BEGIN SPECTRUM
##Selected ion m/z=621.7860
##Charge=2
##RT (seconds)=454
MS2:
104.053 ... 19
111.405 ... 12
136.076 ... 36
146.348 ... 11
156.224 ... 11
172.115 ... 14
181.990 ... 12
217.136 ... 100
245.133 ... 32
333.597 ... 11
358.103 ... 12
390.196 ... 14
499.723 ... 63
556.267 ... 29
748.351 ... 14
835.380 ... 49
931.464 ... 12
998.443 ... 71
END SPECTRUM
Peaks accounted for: y3 at 390.196; y6 at 748.351; y7 at 835.380; y8 at 998.443; y8++ at 499.723; y9++ at 556.267; b2 at 245.133; a2 at 217.136; Imm-M at 104.053; Imm-Y at 136.076
Shortlist:
#1 MLYSKDDQDK - confident, 99%
Mods: none
Formula: C52H83N13O20S
Backbone bonds with an ion: 5 of 9
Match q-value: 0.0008
Protein match: Glutamate decarboxylase (CPZ25_017700, A0A4P9CDW7)
Location: 1-10
Species: Eubacterium maltosivorans
Measured neutral mass: 1241.557 Da

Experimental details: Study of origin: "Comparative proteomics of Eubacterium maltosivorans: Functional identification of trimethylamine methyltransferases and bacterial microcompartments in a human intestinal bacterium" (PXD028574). Species: Eubacterium maltosivorans. Proteins were subjected to digestion with trypsin. Instrument: Orbitrap Exploris 480 (fragmentation by HCD).